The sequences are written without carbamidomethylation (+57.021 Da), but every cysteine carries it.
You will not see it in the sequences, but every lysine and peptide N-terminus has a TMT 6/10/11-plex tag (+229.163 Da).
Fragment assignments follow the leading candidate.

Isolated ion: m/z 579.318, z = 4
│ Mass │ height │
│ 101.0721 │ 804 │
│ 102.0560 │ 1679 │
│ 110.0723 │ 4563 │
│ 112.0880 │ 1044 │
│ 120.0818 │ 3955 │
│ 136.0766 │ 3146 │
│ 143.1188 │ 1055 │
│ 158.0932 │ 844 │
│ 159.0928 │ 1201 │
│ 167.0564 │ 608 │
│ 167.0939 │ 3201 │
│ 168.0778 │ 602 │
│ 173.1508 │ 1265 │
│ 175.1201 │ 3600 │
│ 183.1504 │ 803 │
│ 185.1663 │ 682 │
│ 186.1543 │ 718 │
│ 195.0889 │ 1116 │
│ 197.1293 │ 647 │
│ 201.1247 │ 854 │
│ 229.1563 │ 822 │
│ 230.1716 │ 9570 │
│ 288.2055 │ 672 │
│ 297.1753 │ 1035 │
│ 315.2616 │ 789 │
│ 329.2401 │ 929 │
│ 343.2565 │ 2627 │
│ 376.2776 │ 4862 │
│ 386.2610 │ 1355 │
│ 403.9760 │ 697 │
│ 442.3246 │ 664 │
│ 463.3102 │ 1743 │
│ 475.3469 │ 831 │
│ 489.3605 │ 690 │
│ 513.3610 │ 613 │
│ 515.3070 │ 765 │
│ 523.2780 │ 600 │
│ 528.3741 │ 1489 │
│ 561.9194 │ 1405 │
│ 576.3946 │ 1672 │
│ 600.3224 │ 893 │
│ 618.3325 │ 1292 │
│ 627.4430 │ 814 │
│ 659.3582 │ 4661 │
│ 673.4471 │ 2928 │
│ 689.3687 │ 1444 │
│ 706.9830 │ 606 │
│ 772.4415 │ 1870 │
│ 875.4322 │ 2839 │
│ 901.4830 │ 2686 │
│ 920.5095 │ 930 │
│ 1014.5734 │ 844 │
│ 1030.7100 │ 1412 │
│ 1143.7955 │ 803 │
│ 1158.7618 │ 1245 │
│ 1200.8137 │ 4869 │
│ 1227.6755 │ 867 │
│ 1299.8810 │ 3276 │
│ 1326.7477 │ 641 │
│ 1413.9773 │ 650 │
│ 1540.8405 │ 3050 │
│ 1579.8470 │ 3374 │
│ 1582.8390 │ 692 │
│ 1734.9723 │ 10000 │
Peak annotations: none made
Candidates: no peptide assigned

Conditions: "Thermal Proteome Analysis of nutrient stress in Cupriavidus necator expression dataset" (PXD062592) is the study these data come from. This one is from Cupriavidus necator H16. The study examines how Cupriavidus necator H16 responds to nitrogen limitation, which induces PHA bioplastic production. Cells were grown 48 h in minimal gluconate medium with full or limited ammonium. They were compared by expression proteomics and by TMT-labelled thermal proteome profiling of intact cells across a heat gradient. The sample: strain: H16; material: cells. Enzyme: trypsin. Measured on Q Exactive. The software merged each recognised isotope cluster into one peak at charge 1.